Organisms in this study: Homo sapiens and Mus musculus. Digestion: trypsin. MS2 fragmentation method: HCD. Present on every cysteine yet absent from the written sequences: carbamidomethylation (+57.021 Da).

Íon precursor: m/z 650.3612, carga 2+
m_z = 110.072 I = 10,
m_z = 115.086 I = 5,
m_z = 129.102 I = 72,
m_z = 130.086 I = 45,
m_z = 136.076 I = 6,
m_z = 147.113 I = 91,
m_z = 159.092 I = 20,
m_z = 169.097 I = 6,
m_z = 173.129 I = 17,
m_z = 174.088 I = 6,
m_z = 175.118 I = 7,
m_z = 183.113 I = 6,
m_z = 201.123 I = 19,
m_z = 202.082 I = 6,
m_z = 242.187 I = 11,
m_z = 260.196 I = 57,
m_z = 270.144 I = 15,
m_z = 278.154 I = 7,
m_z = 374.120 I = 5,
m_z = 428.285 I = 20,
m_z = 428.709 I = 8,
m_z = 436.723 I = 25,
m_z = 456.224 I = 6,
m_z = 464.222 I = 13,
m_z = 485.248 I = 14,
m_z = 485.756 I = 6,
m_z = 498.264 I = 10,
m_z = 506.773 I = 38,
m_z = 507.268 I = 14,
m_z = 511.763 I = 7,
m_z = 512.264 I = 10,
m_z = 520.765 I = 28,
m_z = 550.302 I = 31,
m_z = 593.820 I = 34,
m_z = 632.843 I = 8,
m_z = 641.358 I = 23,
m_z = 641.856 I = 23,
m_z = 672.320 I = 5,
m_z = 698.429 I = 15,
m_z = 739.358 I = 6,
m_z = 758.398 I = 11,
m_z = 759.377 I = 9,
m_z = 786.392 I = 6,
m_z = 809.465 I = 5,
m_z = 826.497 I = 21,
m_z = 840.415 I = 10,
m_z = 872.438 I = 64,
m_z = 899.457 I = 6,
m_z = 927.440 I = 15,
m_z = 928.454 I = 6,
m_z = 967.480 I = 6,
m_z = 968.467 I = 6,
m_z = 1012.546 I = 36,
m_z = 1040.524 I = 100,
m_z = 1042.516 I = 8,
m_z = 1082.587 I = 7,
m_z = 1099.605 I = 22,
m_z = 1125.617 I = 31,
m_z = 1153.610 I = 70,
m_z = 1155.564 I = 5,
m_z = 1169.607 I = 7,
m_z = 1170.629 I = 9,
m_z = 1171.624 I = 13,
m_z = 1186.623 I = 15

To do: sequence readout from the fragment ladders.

The 2+ precursor at m/z 650.3612 corresponds to a neutral mass of 1298.708 Da.

y series | from C-terminus | start H2O + H+ (19.018):
y1 147.113: +128.095 = K
y2 260.196: +113.083 = L/I
y4 428.285: +168.089 = a gap that fits A + P (order open)
y6 698.429: +270.144 = a gap that fits N + R (order open)
y7 826.497: +128.068 = Q
y9 1099.605: +273.108 = a gap that fits C(+57.02) + L/I, or S + W (order open)
y10 1186.623: +87.018 = S
Step from the final y ion to the whole peptide (MH+): 113.09 = L/I

b series, N-terminal end first, starting from the mass of a proton (1.007):
b2 201.123: +200.116 = a gap that fits L/I + S, or T + V (order open)
b(n) 758.398: +557.275 = a gap that this step does not resolve
b(n) 872.438: +114.040 = N
b(n) 1040.524: +168.086 = a gap that fits A + P (order open)
b(n) 1153.610: +113.086 = L/I
Difference between MH+ less water and the last b ion: 128.09 = K

b 758.398 plus y 698.429 differs from the neutral mass plus two protons by 156.10 = R

So far the sequence reads LS[273.108]QRN[168.086]LK, with masses in place of the unread parts. Any L could be I.

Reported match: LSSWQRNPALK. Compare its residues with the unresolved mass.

SW weighs 273.111, for the gap of 273.108.
PA weighs 168.090, for the gap of 168.086.
Peptide mass: 1298.710 Da (calculated).

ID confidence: 99%
Peak identities:
b(9) 1040.524
y(1) 147.113
y(1)-H2O 129.102
b(10) 1153.610
b(7) 872.438
y(2) 260.196
y(1)-NH3 130.086
y(10)++ 593.820
y(9)++ 550.302
a(10) 1125.617
b(9)++ 520.765
b(7)++ 436.723
prec-H2O++ 641.358
prec-H2O++ iso1 641.856
y(9) 1099.605
y(7) 826.497
imm. W 159.092
y(4) 428.285
b(2) 201.123
a(2) 173.129
y(6) 698.429
b(3)-H2O 270.144
y(10) 1186.623
b(8)++ 485.248
b(6) 758.398
y(2)-H2O 242.187
b(9)-H2O++ 511.763
y(10)-NH3 1169.607
internal PA 169.097
b(2)-H2O 183.113
b(4)-H2O 456.224
y(7)-NH3 809.465